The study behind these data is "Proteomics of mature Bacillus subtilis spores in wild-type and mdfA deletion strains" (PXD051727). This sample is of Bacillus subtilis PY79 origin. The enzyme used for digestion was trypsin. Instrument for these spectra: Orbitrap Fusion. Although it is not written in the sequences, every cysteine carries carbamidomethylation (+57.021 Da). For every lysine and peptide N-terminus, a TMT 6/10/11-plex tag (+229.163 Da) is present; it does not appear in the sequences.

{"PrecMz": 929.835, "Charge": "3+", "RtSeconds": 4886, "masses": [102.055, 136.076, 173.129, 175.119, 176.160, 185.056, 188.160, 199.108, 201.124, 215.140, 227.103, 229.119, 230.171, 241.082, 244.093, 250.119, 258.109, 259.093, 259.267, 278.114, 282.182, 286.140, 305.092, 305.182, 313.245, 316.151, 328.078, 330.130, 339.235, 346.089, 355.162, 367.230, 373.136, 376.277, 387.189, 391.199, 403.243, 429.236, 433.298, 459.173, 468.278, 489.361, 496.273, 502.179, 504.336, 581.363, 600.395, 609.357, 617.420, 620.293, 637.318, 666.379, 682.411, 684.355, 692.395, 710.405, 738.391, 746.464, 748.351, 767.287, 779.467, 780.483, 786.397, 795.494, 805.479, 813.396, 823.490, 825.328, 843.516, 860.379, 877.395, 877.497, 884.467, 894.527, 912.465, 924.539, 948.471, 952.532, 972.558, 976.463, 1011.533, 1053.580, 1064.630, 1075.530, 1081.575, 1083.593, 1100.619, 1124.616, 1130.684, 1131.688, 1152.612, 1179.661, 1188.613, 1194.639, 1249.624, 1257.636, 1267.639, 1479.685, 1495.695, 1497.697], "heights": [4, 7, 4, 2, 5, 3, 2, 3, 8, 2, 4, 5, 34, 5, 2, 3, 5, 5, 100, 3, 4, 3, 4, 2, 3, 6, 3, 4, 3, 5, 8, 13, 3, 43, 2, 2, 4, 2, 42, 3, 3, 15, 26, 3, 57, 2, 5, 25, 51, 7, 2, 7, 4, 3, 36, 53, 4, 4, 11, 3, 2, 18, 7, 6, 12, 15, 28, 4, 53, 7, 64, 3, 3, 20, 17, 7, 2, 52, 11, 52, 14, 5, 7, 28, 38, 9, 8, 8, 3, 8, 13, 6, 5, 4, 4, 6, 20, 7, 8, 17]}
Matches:
1. M(+15.99)ENQEVVLSIDAIQEPEQIK: secure
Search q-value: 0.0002; Taxon: Bacillus subtilis; Precursor neutral mass: 2786.483 Da; Order not fixed by the main ion series: M1-N3, S9-I13
Peak labels: {"102.055": "Imm-E", "230.171": "tag ion", "316.151": "int SID", "355.162": "int QEP", "376.277": "y1", "387.189": "int SIDA", "429.236": "int LSID", "489.361": "y2", "600.395": "y3-NH3", "617.420": "y3", "620.293": "b3", "684.355": "b4-CH4SO", "746.464": "y4", "748.351": "b4", "813.396": "b5-CH4SO", "843.516": "y5", "877.395": "b5", "912.465": "b6-CH4SO", "948.471": "a6", "972.558": "y6", "976.463": "b6", "1011.533": "b7-CH4SO", "1075.530": "b7", "1083.593": "y7-NH3", "1100.619": "y7", "1124.616": "b8-CH4SO", "1188.613": "b8", "1257.636": "b9-H2O"}